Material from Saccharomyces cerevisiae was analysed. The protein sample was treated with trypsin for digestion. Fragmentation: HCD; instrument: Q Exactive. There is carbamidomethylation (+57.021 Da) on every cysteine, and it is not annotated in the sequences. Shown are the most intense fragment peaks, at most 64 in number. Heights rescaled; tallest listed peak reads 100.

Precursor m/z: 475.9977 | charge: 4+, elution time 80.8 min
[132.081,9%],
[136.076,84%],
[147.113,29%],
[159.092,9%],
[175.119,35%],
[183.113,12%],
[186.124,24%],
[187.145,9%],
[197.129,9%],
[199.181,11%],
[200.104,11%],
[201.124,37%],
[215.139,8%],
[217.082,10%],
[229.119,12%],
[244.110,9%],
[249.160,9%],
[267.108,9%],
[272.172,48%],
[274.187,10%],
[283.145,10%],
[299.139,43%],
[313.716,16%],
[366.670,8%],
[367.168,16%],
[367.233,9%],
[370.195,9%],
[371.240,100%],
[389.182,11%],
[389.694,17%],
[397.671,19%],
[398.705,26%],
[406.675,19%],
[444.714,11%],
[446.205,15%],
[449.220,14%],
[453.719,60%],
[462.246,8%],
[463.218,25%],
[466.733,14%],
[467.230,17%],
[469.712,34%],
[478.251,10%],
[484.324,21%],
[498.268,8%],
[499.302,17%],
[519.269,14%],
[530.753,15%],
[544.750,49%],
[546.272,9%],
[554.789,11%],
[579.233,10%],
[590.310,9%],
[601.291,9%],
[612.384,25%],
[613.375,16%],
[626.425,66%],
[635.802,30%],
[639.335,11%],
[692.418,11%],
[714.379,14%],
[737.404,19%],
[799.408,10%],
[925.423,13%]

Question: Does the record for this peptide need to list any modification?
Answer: Yes, the peptide bears acetylation on the N-terminus.

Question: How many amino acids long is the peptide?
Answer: Length: 16 residues.

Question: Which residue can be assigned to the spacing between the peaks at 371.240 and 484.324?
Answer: The residue mass of leucine or isoleucine (L/I) is 113.084, which matches the gap of 113.084.

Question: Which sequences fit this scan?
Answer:
- [+42.0106]-SHPHSHSIYLSELPVR: 99%

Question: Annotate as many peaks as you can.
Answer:
175.12 → y1+
274.19 → y2+
371.24 → y3+
186.12 → y3++
484.32 → y4+
267.11 → b2+
406.68 → b7++
925.42 → b8+
463.22 → b8++
544.75 → b9++
601.29 → b10++
397.67 → b7-H2O++
635.80 → b11-H2O++
136.08 → Imm-Y

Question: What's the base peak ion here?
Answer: m/z 371.240: y3+, the last 3 residues (PVR), charge 1+.

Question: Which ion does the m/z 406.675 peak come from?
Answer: The annotation at m/z 406.675 is b7++, which stands for the first 7 residues (SHPHSHS), charge 2+.